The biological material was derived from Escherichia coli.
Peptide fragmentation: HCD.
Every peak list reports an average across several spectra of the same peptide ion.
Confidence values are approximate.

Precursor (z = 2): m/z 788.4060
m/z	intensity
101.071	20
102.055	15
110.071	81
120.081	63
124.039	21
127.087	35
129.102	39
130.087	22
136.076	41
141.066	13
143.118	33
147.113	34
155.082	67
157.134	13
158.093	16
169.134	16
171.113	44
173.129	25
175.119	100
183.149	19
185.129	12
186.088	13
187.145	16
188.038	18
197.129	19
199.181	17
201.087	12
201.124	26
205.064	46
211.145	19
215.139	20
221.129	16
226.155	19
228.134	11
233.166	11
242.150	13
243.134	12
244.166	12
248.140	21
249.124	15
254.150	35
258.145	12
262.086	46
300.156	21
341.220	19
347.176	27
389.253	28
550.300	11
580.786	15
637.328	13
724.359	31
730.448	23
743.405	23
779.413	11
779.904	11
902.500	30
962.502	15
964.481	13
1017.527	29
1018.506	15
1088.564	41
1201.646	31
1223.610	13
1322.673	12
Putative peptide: GM(ox)GIIAN(deam)GDLLDTLR
Confidence: 0.99
Other candidates: none in contention
Calculated mass: 1574.7974 Da | Cleavages seen: 9 of 14 | Organism: Escherichia coli | Order taken from the database: G1-M2, G8-D9, L10-D12, T13-L14
Ions assigned:
- y1, 175.119
- b3, 262.086
- b2, 205.064
- y10, 1088.564
- y11, 1201.646
- y8, 902.500
- y9, 1017.527
- y3, 389.253
- y6, 730.448
- internal IAN(deam), 300.156
- y1-17, 158.093
- b2-64, 141.066
- parent-17^2+, 779.904